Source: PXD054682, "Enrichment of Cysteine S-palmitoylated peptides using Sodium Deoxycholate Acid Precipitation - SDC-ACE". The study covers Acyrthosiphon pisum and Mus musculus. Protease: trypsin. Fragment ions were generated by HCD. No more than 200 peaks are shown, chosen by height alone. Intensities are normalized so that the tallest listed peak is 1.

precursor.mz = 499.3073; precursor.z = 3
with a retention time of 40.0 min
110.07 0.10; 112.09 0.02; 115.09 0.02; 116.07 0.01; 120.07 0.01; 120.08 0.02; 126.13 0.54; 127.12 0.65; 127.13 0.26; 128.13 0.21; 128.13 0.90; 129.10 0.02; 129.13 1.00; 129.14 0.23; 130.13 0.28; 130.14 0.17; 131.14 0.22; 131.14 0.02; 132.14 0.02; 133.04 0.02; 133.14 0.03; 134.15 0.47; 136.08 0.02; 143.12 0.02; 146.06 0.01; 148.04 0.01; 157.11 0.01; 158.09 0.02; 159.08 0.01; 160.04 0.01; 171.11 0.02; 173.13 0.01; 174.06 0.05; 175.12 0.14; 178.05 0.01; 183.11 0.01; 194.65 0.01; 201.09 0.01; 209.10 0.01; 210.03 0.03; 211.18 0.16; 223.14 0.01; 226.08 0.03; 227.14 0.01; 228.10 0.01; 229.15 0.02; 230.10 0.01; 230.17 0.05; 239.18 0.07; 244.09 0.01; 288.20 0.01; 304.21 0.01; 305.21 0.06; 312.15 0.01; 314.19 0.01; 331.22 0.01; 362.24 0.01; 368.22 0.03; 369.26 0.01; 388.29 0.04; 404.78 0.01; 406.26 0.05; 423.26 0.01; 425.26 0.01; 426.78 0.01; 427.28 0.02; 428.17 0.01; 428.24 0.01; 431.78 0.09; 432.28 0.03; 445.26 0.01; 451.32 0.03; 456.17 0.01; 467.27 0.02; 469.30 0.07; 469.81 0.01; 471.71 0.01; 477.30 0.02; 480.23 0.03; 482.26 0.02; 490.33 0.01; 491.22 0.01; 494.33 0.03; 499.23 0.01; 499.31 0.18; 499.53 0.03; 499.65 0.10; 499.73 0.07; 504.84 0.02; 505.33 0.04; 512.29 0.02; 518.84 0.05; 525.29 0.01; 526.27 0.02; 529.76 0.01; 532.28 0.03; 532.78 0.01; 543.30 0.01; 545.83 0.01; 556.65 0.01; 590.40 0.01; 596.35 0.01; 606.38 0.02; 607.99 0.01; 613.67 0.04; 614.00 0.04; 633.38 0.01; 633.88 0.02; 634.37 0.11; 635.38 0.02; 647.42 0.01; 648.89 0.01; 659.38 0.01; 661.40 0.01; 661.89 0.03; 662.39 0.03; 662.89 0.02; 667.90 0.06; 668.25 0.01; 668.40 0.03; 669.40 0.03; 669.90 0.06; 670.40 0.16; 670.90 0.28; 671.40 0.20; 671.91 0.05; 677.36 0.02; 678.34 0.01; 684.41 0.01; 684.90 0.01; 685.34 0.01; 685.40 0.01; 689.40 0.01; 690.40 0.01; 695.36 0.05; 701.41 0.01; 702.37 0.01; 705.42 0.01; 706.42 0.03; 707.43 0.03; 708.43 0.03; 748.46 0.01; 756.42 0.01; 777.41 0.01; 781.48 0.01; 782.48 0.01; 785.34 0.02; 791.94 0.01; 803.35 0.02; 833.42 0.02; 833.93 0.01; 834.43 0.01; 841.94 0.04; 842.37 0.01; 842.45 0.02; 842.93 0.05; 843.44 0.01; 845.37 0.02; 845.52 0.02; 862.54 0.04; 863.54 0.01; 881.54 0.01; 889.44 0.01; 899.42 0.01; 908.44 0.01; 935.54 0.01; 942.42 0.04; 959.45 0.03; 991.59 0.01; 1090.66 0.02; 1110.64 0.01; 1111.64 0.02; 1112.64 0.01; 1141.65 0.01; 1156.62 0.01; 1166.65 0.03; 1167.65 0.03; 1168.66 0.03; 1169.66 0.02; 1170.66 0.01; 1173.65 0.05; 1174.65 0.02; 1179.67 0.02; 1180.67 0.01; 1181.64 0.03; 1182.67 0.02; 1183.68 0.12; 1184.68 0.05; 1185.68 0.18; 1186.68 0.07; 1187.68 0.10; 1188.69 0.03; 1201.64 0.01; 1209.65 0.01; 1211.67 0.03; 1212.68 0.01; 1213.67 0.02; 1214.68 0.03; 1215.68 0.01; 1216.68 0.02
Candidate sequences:
1. [+304.2071]-TVEPTGK[+304.2071]R (prob. 95%)
Monoisotopic mass: 1494.9015 Da | Matched intensity: 58% | From protein: RNA-binding protein Ro60 (RO60, O08848) | Residues: 363-370 | Observed mass: 1494.900 Da | Order not fixed by the main ion series: P4-G6
Annotated peaks:
- immonium R-NH3, 112.09
- reporter ion, 126.13
- reporter ion, 127.12
- reporter ion, 127.13
- reporter ion, 128.13
- reporter ion, 128.13
- reporter ion, 129.13
- reporter ion, 129.14
- reporter ion, 130.13
- reporter ion, 130.14
- reporter ion, 131.14
- reporter ion, 131.14
- reporter ion, 132.14
- reporter ion, 133.14
- reporter ion, 134.15
- y1-H2O+, 157.11
- y1-NH3+, 158.09
- y1+, 175.12
- y2++, 304.21
- whole tag, 305.21
- b1+, 406.26
- y5-NH3++, 423.26
- y5++, 431.78
- y5++ isotope, 432.28
- precursor+++, 499.31
- precursor+++ isotope, 499.65
- b2+, 505.33
- y7++, 545.83
- y2-NH3+, 590.40
- a3+, 606.38
- b3+, 634.37
- b3+ isotope, 635.38
- y3-NH3+, 647.42
- b7++, 661.40
- y4-NH3+, 748.46
- y5-NH3+, 845.52
- y5+, 862.54
- y5+ isotope, 863.54
- y6+, 991.59
- y7+, 1090.66